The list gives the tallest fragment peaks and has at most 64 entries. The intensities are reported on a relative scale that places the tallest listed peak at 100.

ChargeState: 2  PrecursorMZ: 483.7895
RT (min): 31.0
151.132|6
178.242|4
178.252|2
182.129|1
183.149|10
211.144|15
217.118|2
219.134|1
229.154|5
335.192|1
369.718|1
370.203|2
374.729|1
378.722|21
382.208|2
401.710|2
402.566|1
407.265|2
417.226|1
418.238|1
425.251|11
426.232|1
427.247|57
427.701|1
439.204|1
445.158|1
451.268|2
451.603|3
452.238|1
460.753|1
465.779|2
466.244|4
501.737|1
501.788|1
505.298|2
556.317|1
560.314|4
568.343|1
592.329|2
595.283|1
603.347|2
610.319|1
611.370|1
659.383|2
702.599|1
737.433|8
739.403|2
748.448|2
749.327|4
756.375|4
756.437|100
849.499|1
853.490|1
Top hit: LPPVNRATV - very strong, 99%
Modifications: none
Explained intensity: 75%
Backbone bonds with an ion: 6 of 8
Precursor neutral mass: 965.564 Da
Order not shown by the fragments: N5-A7
Marked peaks: 219.134: y2 +TV, 560.314: y5 +NRA, 659.383: y6 +V, 756.437: y7 +P, 378.722: y7²⁺, 853.490: y8 +P, 427.247: y8²⁺, 211.144: b2 +LP, 407.265: b4 +PV, 748.448: b7 +NRA, 374.729: b7²⁺, 849.499: b8 +T, 425.251: b8²⁺, 739.403: y7-NH3, 369.718: y7-H2O²⁺, 183.149: a2

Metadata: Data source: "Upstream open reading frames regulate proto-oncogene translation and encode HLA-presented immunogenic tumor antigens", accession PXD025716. The sample analysed here came from Homo sapiens. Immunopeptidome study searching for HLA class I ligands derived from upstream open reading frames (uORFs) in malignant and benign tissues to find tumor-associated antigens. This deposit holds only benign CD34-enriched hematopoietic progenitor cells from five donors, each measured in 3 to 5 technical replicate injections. Recorded for this sample: material: CD34-enriched hematopoietic progenitor cells from mobilized blood; clinical group: benign (no hematological malignancy); extract: HLA class I peptides (W6/32 immunoaffinity); method: nano-LC-MS/MS, Orbitrap Fusion Lumos, CID, positive. The peptides were measured without protease digestion. Fragmentation = CID.